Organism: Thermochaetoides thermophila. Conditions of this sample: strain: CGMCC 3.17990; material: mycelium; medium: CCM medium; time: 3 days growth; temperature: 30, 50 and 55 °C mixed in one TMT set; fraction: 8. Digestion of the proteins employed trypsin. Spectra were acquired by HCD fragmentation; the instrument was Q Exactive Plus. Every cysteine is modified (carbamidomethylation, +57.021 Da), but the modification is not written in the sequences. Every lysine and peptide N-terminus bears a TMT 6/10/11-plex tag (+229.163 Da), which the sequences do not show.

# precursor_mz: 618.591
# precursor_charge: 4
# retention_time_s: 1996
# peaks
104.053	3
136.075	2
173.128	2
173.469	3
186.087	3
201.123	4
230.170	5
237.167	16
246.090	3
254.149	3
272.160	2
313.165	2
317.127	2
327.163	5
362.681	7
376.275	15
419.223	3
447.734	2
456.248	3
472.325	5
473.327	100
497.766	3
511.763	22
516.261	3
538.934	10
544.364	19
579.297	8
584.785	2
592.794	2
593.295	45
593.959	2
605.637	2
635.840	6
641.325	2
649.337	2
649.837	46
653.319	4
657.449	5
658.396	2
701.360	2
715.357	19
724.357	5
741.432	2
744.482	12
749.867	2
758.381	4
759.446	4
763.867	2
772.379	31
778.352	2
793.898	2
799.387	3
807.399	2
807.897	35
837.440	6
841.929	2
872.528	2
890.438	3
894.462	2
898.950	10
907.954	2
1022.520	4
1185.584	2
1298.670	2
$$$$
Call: DGNHALGQYLMNALSLAPK
How sure: high
PTMs: only the fixed ones | Matched intensity: 86% | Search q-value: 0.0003 | Source protein: Eukaryotic translation initiation factor 3 subunit F (CTHT_0051990, G0SDJ3) | Residues: 249-267 | Order not fixed by the main ion series: D1-N3
Peaks accounted for:
ion	m/z
y2+	473.327
b10++	649.837
b9++	593.295
b13++	807.897
b12++	772.379
b8++	511.763
b11++	715.357
y3+	544.364
y2++	237.167
y1+	376.275
y5+	744.482
b15-H2O++	898.950
b5++	362.681
b6+	837.440
b5+	724.357
b4++	327.163
y4+	657.449
tag ion	230.170
int LS	201.123
b8+	1022.520
b4+	653.319
int MN	246.090
b6++	419.223
b3+	516.261
int ALS-H2O	254.149
b13-NH3++	799.387
M immonium	104.053
int GQ	186.087
int LS-CO	173.128
b7+	894.462
b9+	1185.584
Y immonium	136.075
b10+	1298.670
b7++	447.734
b15++	907.954
b10-NH3++	641.325
int ALS	272.160
int MNA	317.127
b12-NH3++	763.867
b9-NH3++	584.785